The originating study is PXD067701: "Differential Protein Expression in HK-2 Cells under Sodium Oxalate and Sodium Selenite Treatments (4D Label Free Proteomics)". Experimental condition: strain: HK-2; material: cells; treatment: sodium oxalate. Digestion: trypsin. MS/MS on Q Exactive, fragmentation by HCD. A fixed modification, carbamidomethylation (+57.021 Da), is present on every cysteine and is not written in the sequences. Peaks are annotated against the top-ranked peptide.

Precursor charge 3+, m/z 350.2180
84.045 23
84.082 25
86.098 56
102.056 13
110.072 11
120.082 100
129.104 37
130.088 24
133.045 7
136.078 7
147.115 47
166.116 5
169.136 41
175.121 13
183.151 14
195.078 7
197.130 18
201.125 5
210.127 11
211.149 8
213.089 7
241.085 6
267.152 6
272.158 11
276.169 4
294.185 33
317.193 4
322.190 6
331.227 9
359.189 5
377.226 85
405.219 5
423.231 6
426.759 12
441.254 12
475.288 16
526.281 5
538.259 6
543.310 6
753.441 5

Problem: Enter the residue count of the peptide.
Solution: 9 residues.

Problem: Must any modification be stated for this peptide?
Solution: No.

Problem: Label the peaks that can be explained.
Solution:
377.226 y6++
86.098 L/I immonium
169.136 a2
294.185 internal PVP
197.130 b2
475.288 y8++
175.121 y1
426.759 y7++
272.158 y4++
331.227 y2
543.310 y4
423.231 internal PLPD
753.441 y6
166.116 y2++
526.281 y4-NH3
317.193 y8+++

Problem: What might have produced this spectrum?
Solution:
1) VPVPLPDRR: 0.99